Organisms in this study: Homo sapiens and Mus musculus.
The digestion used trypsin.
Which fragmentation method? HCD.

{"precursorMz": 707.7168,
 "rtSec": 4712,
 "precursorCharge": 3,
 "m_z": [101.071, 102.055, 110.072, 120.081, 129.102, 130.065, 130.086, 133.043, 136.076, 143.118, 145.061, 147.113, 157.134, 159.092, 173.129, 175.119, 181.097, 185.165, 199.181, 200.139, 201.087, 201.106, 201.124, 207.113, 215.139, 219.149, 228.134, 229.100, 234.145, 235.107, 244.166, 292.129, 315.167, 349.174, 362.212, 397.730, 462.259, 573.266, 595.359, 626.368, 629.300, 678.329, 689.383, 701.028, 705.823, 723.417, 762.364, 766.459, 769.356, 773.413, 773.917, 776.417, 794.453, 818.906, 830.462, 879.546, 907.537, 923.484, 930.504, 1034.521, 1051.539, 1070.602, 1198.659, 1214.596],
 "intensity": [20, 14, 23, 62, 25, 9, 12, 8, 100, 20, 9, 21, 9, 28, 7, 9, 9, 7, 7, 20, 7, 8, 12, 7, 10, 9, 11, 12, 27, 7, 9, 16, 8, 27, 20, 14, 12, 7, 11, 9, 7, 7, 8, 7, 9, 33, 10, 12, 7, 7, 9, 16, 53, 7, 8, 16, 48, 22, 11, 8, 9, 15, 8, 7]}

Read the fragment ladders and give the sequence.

The precursor is at m/z 707.7168, its charge is 3+, and its neutral mass is 2120.129 Da.

From the C-terminus, the y series, with water plus one proton (19.018) as its origin:
y1 147.113: +128.095 = K
y2 234.145: +87.032 = S
y3 349.174: +115.029 = tentatively D
y4 462.259: +113.085 = L/I
y6 689.383: +227.124 = a gap consistent with A + R, or L/I + N, or Q + V
y7 776.417: +87.034 = S
y8 923.484: +147.067 = F
y9 1051.539: +128.055 = Q
Last y -> MH+ (whole peptide): 1069.60 = a gap that this step does not resolve

b series, N-terminal end first, starting from the mass of a proton (1.007):
b(n) 595.359: +594.352 = a gap that this step does not resolve
b(n) 723.417: +128.058 = Q
b(n) 794.453: +71.036 = A
b(n) 907.537: +113.084 = L/I
b(n) 1070.602: +163.065 = Y
b(n) 1198.659: +128.057 = Q

Combined: <594.352>QALYQFS<227.124>L<115.029>SK. These steps give only the mass of each gap. Mass does not tell L from I, so L stands for either.

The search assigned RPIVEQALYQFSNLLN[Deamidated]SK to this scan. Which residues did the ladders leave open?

594.352: RPIVE, 594.349 by calculation
227.124: NL, 227.127 by calculation
115.029: N[Deamidated], 115.027 by calculation
Its calculated mass is 2120.127 Da, and the precursor gives 2120.129.

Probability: 0.99
Ions assigned:
m/z 147.113: y1 +K
m/z 234.145: y2 +S
m/z 349.174: y3 +N[Deamidated]
m/z 462.259: y4 +L
m/z 689.383: y6 +NL
m/z 776.417: y7 +S
m/z 923.484: y8 +F
m/z 1051.539: y9 +Q
m/z 595.359: b5
m/z 723.417: b6 +Q
m/z 362.212: b6^2
m/z 794.453: b7 +A
m/z 397.730: b7^2
m/z 907.537: b8 +L
m/z 1070.602: b9 +Y
m/z 1198.659: b10 +Q
m/z 129.102: y1-H2O
m/z 130.086: y1-NH3
m/z 1034.521: y9-NH3
m/z 175.119: b3-H2O^2
m/z 766.459: a7
m/z 879.546: a8
m/z 200.139: int. NL-CO
m/z 207.113: int. FS-CO
m/z 228.134: int. NL
m/z 235.107: int. FS
m/z 292.129: int. YQ
m/z 315.167: int. SNL
m/z 101.071: immonium Q
m/z 102.055: immonium E
m/z 120.081: immonium F
m/z 136.076: immonium Y